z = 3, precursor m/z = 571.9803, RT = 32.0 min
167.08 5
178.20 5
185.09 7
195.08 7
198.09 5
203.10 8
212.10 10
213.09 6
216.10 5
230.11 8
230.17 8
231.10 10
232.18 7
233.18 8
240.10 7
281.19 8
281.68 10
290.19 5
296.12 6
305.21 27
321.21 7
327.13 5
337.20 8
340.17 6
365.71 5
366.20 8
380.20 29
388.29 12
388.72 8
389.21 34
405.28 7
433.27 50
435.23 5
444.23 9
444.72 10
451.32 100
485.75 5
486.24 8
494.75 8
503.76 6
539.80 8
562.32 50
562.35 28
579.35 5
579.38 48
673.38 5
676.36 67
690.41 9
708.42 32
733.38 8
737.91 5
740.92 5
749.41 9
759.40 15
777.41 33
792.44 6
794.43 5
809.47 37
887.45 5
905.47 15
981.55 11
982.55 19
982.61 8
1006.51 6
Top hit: [TMTpro]-QENTQTEQK[TMTpro] - high, 99%
Calculated mass: 1712.9190 Da | Matched intensity: 65% | Cleavages seen: 8 of 8 | Protein match: Kinesin-1 heavy chain (Kif5b, Q61768) | Position in protein: 214-222 | Taxon: Mus musculus | Stretches of unproven order: none
Peaks accounted for: 198.09 [int. NT-H2O], 203.10 [int. TE-CO], 212.10 [int. TQ-H2O], 213.09 [int. TE-H2O], 216.10 [int. NT], 230.11 [int. TQ], 231.10 [int. TE], 281.68 [y2-NH3++], 290.19 [y2++], 305.21 [intact tag], 405.28 [a1], 433.27 [b1], 451.32 [y1], 562.32 [b2], 562.35 [y2-NH3], 579.38 [y2], 676.36 [b3], 690.41 [y3-H2O], 708.42 [y3], 749.41 [a4], 759.40 [b4-H2O], 777.41 [b4], 792.44 [y4-NH3], 809.47 [y4], 887.45 [b5-H2O], 905.47 [b5], 1006.51 [b6]

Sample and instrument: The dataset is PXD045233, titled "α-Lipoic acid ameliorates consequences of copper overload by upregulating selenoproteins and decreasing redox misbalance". Sample source (organism): Mus musculus. Recorded for this sample: strain: 3T3-L1; material: preadipocytes; method: TMTpro labelling, no fractionation. The digesting enzyme was trypsin. Peptides were fragmented with HCD.